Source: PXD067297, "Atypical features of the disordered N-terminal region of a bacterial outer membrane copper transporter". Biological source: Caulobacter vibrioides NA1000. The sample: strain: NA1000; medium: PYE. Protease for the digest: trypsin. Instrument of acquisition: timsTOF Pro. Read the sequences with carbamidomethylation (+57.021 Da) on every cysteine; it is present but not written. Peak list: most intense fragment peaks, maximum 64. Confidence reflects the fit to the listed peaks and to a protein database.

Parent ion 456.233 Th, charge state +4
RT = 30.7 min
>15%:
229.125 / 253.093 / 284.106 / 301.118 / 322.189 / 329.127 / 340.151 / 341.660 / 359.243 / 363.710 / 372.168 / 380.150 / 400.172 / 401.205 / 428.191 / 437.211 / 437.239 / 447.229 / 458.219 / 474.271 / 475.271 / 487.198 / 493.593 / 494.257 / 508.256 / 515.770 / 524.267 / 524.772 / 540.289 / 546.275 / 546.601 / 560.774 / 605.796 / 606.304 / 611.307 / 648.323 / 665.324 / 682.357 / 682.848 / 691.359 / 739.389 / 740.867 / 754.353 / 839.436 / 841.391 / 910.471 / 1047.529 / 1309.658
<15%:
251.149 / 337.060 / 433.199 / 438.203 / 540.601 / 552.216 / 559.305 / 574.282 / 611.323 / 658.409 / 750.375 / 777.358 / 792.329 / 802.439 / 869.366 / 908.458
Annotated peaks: [(229.125, "y2-NH3"), (329.127, "internal-ACP"), (359.243, "y3"), (372.168, "internal-YHA"), (437.211, "internal-HADL"), (447.229, "y8-NH3 2+"), (474.271, "y4"), (524.267, "y9 2+"), (524.772, "y9 2+ isotope"), (546.601, "y14 3+"), (605.796, "y10 2+"), (606.304, "b11 2+"), (611.323, "y5"), (739.389, "y13 2+"), (839.436, "y7"), (910.471, "y8"), (1047.529, "y9"), (1309.658, "y11")]
Peptide matches: {"IACPAVYHADLHDLAR": "99%"}
PTMs: only the fixed ones
Calculated monoisotopic mass: 1820.8992 Da
Share of listed intensity explained: 39%